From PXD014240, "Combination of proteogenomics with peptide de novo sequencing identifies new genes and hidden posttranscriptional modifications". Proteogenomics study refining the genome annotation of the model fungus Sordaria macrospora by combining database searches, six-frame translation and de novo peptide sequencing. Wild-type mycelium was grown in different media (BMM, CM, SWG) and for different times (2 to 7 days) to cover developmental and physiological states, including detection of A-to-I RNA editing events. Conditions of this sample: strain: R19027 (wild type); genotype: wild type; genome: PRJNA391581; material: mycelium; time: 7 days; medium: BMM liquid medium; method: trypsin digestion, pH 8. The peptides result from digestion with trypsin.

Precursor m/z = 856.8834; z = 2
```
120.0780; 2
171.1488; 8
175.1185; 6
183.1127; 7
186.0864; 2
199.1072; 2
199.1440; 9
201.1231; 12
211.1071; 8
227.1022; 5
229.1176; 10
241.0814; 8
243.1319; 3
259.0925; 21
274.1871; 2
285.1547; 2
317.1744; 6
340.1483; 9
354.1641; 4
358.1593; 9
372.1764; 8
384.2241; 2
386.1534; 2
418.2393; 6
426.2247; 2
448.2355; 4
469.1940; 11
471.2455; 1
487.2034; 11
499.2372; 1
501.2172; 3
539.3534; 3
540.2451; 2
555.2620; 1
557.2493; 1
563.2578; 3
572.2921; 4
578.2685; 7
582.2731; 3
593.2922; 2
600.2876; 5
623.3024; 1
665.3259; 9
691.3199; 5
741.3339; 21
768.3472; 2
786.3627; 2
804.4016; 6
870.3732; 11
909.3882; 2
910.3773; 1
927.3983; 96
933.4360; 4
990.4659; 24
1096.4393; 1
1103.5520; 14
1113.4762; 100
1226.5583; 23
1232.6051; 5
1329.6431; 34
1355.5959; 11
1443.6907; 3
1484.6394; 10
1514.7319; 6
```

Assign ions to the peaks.
175.1185 y1 +R, 274.1871 y2 +V, 418.2393 y4 +GS, 578.2685 y5 +C(+57.02), 741.3339 y6 +Y, 870.3732 y7 +E, 927.3983 y8 +G, 1113.4762 y9 +W, 1226.5583 y10 +L, 1355.5959 y11 +E, 1484.6394 y12 +E, 229.1176 b2 +EV, 358.1593 b3 +E, 487.2034 b4 +E, 600.2876 b5 +L, 786.3627 b6 +W, 909.3882 y8-H2O, 910.3773 y8-NH3, 1096.4393 y9-NH3, 211.1071 b2-H2O, 340.1483 b3-H2O, 469.1940 b4-H2O, 582.2731 b5-H2O, 768.3472 b6-H2O, 201.1231 a2, 572.2921 a5, 241.0814 EE-H2O internal, 243.1319 EL internal, 259.0925 EE internal, 354.1641 EEL-H2O internal, 372.1764 EEL internal, 471.2455 VEEL internal

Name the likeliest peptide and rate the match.
EVEELWGEYC(+57.02)GSVR [almost certain]
Probably co-isolated: VVANPELGEIQDLC(+57.02)R (2+), giving 199.1440 b2, 384.2241 b4, 448.2355 y3, 563.2578 y4, 691.3199 y5, 804.4016 y6, 990.4659 y8, 1103.5520 y9, 1329.6431 y11, 1443.6907 y12, 1514.7319 y13